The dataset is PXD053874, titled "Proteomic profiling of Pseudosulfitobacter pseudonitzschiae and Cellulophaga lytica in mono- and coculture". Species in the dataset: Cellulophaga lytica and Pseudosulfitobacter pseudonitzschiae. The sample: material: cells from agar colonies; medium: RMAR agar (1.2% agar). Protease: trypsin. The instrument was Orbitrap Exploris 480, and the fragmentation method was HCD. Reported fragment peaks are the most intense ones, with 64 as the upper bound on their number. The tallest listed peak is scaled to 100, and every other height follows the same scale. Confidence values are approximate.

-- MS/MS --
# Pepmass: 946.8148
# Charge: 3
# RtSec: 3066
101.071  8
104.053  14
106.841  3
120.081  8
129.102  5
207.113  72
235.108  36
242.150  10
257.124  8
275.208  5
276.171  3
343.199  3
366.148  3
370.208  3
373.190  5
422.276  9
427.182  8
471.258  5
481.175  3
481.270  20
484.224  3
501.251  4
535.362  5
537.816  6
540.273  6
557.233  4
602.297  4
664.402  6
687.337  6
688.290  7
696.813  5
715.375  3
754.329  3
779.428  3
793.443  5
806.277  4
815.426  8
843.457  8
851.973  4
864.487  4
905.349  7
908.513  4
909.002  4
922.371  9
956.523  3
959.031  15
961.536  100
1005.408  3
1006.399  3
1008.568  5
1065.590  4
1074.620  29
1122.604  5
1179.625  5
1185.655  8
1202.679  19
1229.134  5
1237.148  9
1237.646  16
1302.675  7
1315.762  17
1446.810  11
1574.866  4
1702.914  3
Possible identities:
1) SFMDNNNVTLQQMLQLPAEEIFKK, 99%
Mods: none | Monoisotopic mass: 2837.4092 Da | Precursor error: +4.7 ppm | Matched intensity: 91% | Cleavages seen: 21 of 23 | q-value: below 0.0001 | Measured neutral mass: 2837.423 Da | Residues whose order the peaks leave open: S1-F2
Identified fragments:
275.21  y2
422.28  y3
535.36  y4
664.40  y5
793.44  y6
864.49  y7
961.54  y8
481.27  y8^2
1074.62  y9
537.82  y9^2
1202.68  y10
1315.76  y11
1446.81  y12
1574.87  y13
1702.91  y14
851.97  y14^2
908.51  y15^2
959.03  y16^2
1008.57  y17^2
1065.59  y18^2
1122.60  y19^2
1179.63  y20^2
1237.15  y21^2
1302.68  y22^2
235.11  b2
366.15  b3
481.18  b4
922.37  b8
129.10  y1-18
1185.66  y10-17
779.43  y13-17^2
843.46  y14-17^2
806.28  b7-17
905.35  b8-17
1005.41  b9-18
1006.40  b9-17
207.11  a2
242.15  int LQ
257.12  int QQ
276.17  int FK
343.20  int TLQ
370.21  int LQQ
373.19  int QML
427.18  int PAEE
471.26  int TLQQ
501.25  int LQQM
687.34  int PAEEIF
101.07  immonium Q
104.05  immonium M
120.08  immonium F
1237.65  y21^2 iso1